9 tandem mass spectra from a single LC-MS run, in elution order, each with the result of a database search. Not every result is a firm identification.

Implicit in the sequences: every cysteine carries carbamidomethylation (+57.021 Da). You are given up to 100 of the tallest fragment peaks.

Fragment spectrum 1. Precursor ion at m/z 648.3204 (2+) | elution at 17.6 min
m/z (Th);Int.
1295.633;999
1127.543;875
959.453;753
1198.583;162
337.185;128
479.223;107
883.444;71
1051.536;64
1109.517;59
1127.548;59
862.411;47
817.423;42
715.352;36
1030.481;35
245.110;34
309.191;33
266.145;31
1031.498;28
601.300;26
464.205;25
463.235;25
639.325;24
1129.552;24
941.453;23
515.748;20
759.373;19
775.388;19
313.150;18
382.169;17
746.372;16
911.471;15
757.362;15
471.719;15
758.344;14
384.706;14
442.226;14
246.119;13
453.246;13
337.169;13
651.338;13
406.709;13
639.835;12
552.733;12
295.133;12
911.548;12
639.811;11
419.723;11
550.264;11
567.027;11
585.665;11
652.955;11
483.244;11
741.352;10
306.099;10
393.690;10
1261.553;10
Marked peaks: none
Peptide: unassigned

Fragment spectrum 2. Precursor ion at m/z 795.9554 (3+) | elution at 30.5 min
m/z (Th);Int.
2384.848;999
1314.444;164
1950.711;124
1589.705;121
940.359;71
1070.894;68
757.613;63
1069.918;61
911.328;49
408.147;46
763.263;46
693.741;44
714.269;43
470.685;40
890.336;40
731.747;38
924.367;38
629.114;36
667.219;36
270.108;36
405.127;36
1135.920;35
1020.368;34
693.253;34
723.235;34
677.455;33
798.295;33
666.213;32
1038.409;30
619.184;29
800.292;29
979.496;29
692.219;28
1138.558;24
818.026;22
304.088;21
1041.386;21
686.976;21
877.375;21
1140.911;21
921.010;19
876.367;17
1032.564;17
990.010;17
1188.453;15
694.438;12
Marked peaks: y8 (940.359) | y8^2 (470.685) | y15^2 (890.336) | y17 +GN (1950.711) | y18^2 +M (1041.386) | b12 (1314.444) | b13^2 +M (723.235) | b15^2 +PG (800.292) | y8-CH4SO (876.367) | b14-NH3^2 (763.263) | prec (2384.848) | y8-CH4SO+i (877.375)
Peptide: DMGMGNMHHGMDMPGM[+15.9949]DMSMR via the M+1 peak
Match confidence: outside chance
Competing matches: DMGMGNMHHGMDMPGMDM[+15.9949]SMR via the M+1 peak - outside chance; DMGMGNMHHGMDMPGMDMSM[+15.9949]R via the M+1 peak - outside chance
The doubt is over which residue is modified.

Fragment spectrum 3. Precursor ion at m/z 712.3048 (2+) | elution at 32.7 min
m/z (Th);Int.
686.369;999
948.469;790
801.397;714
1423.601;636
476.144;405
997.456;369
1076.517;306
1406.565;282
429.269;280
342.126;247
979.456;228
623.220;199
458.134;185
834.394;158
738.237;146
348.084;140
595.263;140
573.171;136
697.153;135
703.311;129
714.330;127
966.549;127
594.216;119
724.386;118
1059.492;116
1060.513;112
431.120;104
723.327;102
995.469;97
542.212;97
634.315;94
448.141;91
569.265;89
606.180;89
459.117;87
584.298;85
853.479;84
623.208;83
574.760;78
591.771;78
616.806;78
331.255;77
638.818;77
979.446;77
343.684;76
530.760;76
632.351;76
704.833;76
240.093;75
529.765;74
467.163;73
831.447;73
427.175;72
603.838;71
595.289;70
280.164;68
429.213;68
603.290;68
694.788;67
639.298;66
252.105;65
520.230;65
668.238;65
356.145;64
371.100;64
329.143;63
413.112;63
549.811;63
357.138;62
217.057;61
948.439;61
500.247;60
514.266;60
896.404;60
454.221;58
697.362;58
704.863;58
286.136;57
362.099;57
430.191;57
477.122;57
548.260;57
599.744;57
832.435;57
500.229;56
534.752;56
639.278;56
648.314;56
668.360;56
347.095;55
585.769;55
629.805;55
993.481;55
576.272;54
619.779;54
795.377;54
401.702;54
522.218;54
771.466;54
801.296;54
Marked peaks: none
Peptide: none found

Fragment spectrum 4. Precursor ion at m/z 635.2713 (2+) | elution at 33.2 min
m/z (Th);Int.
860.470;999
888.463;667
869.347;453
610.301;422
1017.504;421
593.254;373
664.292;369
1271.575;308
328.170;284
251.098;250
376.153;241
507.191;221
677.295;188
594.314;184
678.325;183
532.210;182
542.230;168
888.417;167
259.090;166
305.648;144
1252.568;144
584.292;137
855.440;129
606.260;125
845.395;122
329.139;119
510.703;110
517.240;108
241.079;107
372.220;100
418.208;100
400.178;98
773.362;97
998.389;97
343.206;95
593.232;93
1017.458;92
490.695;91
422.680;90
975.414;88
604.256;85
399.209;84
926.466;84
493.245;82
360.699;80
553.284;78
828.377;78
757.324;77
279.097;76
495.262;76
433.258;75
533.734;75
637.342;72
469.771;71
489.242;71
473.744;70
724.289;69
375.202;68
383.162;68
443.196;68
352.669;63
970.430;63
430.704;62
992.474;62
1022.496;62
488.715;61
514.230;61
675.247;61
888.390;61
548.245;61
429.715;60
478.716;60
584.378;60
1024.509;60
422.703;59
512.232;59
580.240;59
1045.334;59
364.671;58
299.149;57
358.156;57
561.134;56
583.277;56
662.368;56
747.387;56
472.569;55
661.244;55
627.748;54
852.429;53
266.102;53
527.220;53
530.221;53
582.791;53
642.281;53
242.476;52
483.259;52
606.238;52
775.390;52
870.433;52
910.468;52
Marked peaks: y5 (593.254) | y6 +A (664.292) | b2 +DY (279.097) | b3 +P (376.153) | b4 +M (507.191) | b5 +V (606.260) | b6 +A (677.295) | b8 +PN (888.390)
Peptide: DYPMVAPNYAE
Match confidence: secure

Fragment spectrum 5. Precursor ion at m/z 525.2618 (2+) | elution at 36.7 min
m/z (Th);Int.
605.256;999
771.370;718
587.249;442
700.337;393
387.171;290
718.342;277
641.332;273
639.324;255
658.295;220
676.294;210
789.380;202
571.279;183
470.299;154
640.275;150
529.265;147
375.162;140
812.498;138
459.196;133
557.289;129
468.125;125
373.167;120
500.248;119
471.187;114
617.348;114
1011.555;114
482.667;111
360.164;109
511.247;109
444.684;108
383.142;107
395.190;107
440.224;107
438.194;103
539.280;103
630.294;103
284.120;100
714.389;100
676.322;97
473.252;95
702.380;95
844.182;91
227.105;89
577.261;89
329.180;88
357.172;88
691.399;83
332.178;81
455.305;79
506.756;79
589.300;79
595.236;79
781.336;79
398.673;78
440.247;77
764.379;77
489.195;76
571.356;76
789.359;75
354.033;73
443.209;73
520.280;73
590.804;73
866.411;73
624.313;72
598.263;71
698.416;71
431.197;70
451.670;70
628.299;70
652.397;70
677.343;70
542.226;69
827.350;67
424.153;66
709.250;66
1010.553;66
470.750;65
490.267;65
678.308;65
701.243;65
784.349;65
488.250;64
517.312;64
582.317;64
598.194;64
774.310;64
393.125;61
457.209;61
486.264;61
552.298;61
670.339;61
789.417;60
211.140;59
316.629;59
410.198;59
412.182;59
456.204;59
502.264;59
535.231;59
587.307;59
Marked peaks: y3 +AIE (332.178) | y6 +TAI (617.348) | b6 (605.256) | b7 +I (718.342) | b8 +A (789.380) | b3-H2O (284.120) | b6-H2O (587.249) | b7-H2O (700.337) | b8-H2O (771.370) | a6 (577.261)
Peptide: AETMTAIAIE
Match confidence: uncertain

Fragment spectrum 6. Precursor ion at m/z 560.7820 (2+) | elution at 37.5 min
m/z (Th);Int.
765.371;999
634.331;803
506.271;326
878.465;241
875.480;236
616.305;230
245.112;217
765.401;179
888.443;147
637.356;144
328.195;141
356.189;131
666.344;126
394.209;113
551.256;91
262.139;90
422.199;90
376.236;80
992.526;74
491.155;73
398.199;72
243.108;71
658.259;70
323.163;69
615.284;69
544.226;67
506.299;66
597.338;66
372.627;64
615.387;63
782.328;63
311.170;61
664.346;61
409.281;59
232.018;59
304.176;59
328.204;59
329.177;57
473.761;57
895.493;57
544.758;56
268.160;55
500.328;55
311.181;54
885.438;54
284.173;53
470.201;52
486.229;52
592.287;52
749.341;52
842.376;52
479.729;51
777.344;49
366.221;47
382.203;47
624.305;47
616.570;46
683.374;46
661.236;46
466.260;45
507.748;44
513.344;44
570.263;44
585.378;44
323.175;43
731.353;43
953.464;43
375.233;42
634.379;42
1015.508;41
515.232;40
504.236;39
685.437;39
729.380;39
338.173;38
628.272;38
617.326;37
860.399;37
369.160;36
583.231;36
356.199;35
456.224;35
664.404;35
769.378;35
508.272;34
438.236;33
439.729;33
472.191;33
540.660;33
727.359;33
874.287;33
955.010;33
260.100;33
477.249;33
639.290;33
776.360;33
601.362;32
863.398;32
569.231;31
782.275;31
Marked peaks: y3 +ISR (375.233) | y4 +M (506.271) | y5 +Q (634.331) | y6 +M (765.371) | y7 +L (878.465) | y7^2 (439.729) | b3 +AGN (243.108) | b4 +L (356.189) | b6 +MQ (615.284) | b5-NH3 (470.201) | b8-NH3 (842.376) | a4 (328.195)
Peptide: AGNLMQMISR
Match confidence: secure

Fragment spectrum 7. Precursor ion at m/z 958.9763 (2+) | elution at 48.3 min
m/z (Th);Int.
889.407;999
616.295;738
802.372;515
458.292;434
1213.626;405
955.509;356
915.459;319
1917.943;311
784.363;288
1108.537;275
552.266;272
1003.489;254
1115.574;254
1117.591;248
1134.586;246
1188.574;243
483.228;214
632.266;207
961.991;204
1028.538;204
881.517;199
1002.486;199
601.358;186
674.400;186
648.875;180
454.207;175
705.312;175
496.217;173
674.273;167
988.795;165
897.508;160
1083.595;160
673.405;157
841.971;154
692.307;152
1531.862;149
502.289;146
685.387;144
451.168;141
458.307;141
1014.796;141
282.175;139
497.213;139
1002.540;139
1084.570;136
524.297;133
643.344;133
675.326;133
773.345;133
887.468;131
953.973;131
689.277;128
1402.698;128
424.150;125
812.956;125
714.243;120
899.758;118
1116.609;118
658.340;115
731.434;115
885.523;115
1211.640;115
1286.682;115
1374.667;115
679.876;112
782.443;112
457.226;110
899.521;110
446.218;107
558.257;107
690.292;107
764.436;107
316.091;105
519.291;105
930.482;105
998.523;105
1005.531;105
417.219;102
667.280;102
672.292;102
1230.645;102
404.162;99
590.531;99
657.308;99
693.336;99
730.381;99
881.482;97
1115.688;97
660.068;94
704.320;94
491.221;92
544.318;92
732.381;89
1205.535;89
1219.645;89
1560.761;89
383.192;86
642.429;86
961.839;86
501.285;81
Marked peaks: y6 (616.295) | y8 +CL (889.407) | y9 +L (1002.486) | y10 +I (1115.574) | y12^2 +AV (643.344) | b6 (632.266) | b8 +AV (802.372) | b9 +I (915.459) | b10 +L (1028.538) | b11 +C (1188.574) | b8-H2O (784.363) | a9 (887.468)
Peptide: MLNSADAVILCLPDDAAK
Match confidence: probable

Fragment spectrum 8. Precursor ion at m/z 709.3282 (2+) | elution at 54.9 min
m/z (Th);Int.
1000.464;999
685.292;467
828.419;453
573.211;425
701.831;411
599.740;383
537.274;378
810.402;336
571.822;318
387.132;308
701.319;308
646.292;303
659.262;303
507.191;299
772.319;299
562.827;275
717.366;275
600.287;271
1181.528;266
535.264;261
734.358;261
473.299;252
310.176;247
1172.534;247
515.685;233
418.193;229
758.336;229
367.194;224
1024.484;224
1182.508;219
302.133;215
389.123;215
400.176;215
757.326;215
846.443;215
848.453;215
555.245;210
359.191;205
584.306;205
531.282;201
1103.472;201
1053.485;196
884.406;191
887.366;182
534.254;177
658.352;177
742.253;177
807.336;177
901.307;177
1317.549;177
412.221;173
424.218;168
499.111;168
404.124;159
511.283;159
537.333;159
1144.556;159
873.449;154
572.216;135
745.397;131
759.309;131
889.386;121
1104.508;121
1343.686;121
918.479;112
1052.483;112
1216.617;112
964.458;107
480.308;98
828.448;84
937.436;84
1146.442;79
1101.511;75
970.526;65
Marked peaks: y3 +E[+37.9559]AF (404.124) | y5 +PA (572.216) | y6 +L (685.292) | y8 +MA (887.366) | y9 +L (1000.464) | y10 +T (1101.511) | y11 +A (1172.534) | b5 (418.193) | b6 +L (531.282) | b9 +MAL (846.443) | b12 +PAE[+37.9559] (1181.528) | b5-H2O (400.176) | b9-H2O (828.419)
Peptide: TGSATLMALPAEAF and a potassium ion in place of a proton (+37.956 Da), position not fixed by the fragments
Match confidence: probable

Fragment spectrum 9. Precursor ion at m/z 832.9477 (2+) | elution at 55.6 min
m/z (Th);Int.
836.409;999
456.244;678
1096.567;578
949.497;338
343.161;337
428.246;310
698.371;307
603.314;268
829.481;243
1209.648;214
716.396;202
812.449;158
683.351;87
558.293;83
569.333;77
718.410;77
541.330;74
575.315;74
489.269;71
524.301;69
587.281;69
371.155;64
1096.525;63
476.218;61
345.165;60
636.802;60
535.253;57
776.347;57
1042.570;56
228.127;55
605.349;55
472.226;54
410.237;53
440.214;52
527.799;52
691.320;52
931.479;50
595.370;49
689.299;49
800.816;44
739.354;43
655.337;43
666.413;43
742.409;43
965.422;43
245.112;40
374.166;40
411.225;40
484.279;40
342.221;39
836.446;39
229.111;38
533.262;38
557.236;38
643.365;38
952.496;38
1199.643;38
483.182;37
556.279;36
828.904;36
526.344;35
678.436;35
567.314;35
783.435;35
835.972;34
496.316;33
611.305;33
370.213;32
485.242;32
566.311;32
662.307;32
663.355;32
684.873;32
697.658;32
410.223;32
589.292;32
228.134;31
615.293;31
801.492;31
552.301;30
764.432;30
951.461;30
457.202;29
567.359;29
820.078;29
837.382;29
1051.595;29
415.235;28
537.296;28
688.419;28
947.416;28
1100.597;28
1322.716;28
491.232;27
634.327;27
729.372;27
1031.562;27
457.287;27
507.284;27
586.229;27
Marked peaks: y7 (739.354) | y8 +P (836.409) | y9 +L (949.497) | y10 +F (1096.567) | y11 +I (1209.648) | b3 +IDN (343.161) | b4 +L (456.244) | b5 +I (569.333) | b6 +F (716.396) | b7 +L (829.481) | y9-H2O (931.479) | b5-NH3 (552.301) | b7-NH3 (812.449) | b11-H2O (1199.643) | a4 (428.246) | a5 (541.330) | NL internal (228.134) | FLPG internal (415.235)
Peptide: IDNLIFLPGFSTAEK
Match confidence: probable

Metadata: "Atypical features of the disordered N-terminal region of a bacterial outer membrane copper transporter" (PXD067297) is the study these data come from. organism=Caulobacter vibrioides NA1000. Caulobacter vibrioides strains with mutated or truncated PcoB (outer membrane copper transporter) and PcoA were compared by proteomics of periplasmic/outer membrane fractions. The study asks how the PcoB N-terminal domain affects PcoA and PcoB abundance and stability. Sample conditions: strain: NA1000; medium: PYE. The enzyme used for digestion was trypsin. The instrument was timsTOF Pro.